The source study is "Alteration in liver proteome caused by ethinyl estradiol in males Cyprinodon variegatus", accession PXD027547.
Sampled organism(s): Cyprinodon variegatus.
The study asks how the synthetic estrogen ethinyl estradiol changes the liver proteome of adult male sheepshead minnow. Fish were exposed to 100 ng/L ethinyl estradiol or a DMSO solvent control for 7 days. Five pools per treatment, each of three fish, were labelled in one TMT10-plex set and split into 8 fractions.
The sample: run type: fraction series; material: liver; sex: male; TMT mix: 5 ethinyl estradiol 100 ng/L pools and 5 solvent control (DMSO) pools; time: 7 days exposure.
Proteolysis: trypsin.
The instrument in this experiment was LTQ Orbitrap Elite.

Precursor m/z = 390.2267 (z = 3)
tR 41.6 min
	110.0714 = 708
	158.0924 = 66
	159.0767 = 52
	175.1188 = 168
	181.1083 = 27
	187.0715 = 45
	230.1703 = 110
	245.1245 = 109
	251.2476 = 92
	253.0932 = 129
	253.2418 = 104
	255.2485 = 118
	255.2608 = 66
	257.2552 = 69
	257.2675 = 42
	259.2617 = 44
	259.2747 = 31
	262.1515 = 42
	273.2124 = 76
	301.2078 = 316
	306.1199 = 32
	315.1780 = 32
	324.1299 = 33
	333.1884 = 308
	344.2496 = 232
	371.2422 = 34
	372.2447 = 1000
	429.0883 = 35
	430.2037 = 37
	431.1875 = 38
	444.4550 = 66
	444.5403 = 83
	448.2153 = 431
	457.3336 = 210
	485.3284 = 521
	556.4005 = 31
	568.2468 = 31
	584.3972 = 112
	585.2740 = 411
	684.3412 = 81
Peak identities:
y1: 175.1188
y2: 262.1515
y3: 333.1884
y4: 448.2153
y5: 585.2740
y6: 684.3412
b1: 301.2078
b2: 372.2447
b3: 485.3284
b4: 584.3972
y1-NH3: 158.0924
y2-NH3: 245.1245
y3-H2O: 315.1780
y4-H2O: 430.2037
y4-NH3: 431.1875
y5-NH3: 568.2468
a1: 273.2124
a2: 344.2496
a3: 457.3336
a4: 556.4005
AS internal: 159.0767
DA internal: 187.0715
HD internal: 253.0932
HDA internal: 324.1299
immonium H: 110.0714
intact tag: 230.1703
Best candidate: [TMT6plex]-AAIVHDASR
Conf.: firm
Modified residues: a TMT 6/10/11-plex tag on the N-terminus
Molecular formula: C47[13C]4H86N15[15N]O15
Calculated monoisotopic mass: 1167.6563 Da
Matched intensity: 86%
Backbone bonds with an ion: 8 of 8
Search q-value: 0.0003
Protein's organism: Cyprinodon variegatus
Measured neutral mass: 1167.658 Da